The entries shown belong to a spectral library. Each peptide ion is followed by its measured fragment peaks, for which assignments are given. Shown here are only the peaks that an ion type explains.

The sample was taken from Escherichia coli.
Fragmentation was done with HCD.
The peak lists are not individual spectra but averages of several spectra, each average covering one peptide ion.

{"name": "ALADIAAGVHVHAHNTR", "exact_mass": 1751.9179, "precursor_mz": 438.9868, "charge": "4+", "mz": [143.0815, 157.1335, 159.0763, 175.1189, 187.0713, 200.1028, 201.1232, 229.1182, 276.1673, 294.1557, 365.1931, 368.1851, 375.1984, 390.2093, 417.7197, 486.2494, 527.2680, 535.7829, 564.2949, 598.3050, 599.8123, 635.3312, 691.8730, 735.3636, 834.4320], "intensity": [6, 100, 8, 19, 10, 6, 36, 10, 4, 10, 10, 4, 5, 7, 4, 23, 15, 5, 15, 25, 27, 40, 5, 68, 28], "assignment": ["int(AA)", "a2", "int(AD-CO)", "y1", "int(AD)", "int(AAG)", "int(DI-CO)", "int(DI)", "y2", "int(GVH)", "int(AGVH)", "y6++", "y14++++", "y3", "y7++", "y8++", "y4", "y9++", "y10++", "y5", "y11++", "y12++", "y13++", "y6", "y7"]}
Chance of being right: 99%

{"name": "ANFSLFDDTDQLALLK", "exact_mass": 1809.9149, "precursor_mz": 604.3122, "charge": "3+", "mz": [129.1024, 130.0866, 147.1131, 169.0610, 186.0877, 260.1972, 333.1555, 373.2805, 378.1290, 402.1775, 403.1643, 444.3184, 515.2620, 557.4024, 668.4364, 685.4639, 800.4909, 901.5376, 1016.5616, 1131.5898], "intensity": [57, 43, 73, 36, 100, 61, 23, 37, 18, 20, 20, 71, 25, 47, 32, 35, 58, 21, 20, 22], "assignment": ["y1-H2O", "y1-NH3", "y1", "b2-NH3", "b2", "y2", "b3", "y3", "int(FDD)", "b4-H2O", "b4-NH3", "y4", "b5-H2O", "y5", "y6-NH3", "y6", "y7", "y8", "y9", "y10"]}
Chance of being right: 99%

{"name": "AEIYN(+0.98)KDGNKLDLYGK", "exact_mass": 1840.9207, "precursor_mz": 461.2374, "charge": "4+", "mz": [129.1022, 130.0861, 136.0756, 147.1127, 173.0920, 186.1237, 187.1074, 201.0868, 204.1340, 215.1387, 243.1316, 342.2022, 367.1971, 480.2820, 561.7941, 595.3090, 625.8404, 683.3537, 708.3957, 764.8852, 1007.5500], "intensity": [68, 22, 100, 25, 39, 8, 4, 18, 28, 18, 4, 3, 14, 9, 3, 10, 7, 7, 7, 5, 4], "assignment": ["y1-H2O", "y1-NH3", "Y immonium", "y1", "a2", "y2-H2O", "y2-NH3", "b2", "y2", "int(EI-CO)", "int(EI)", "int(LDL)", "y3", "y4", "y10++", "y5", "y11++", "y12++", "y6", "y13++", "y9"]}
Chance of being right: 98%